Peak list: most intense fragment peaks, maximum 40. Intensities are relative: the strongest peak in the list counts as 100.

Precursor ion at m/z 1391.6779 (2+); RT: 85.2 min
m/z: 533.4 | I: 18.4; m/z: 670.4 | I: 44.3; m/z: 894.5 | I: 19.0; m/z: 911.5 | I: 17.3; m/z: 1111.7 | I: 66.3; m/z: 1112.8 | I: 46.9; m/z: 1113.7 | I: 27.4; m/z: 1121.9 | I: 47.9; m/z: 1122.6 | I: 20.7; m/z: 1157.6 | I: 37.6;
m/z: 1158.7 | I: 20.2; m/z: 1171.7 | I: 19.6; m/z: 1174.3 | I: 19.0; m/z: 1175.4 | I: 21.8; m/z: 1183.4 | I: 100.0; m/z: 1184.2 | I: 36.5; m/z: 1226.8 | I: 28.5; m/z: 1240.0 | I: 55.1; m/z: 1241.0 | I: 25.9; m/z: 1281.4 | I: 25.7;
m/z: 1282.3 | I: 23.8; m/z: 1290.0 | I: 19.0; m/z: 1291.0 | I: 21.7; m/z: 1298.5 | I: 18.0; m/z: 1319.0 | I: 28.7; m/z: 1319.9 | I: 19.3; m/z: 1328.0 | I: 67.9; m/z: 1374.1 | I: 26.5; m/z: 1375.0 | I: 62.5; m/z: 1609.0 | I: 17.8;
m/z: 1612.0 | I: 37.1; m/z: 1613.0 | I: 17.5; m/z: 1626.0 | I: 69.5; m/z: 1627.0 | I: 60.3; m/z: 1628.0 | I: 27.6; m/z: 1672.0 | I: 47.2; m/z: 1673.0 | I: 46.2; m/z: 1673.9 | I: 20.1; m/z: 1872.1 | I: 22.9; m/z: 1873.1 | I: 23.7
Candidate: VAQLEAQC(cam)QEPC(pam)KDTVQIHDITGK 0.40 / anything else 0.60
Peak annotations: y5 533.4, y6 670.4, y8 911.5, y10 1111.7, y11 1226.8, y14 1626.0, y19²⁺ 1121.9, b10 1157.6, b14 1672.0, b16 1872.1, b20²⁺ 1183.4, b21²⁺ 1240.0, b23²⁺ 1319.0, y8-NH3 894.5, y14-NH3 1609.0, b20-H2O²⁺ 1174.3, b22-H2O²⁺ 1281.4, y10+i 1112.8, b10+i 1158.7, y14+i 1627.0, b14+i 1673.0, b16+i 1873.1

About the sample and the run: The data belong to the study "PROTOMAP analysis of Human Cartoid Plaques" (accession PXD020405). This sample is of Homo sapiens origin. Digestion of the proteins employed trypsin. Fragmentation mode: CID. Fragments were measured at unit resolution, so match them within 0.5 m/z.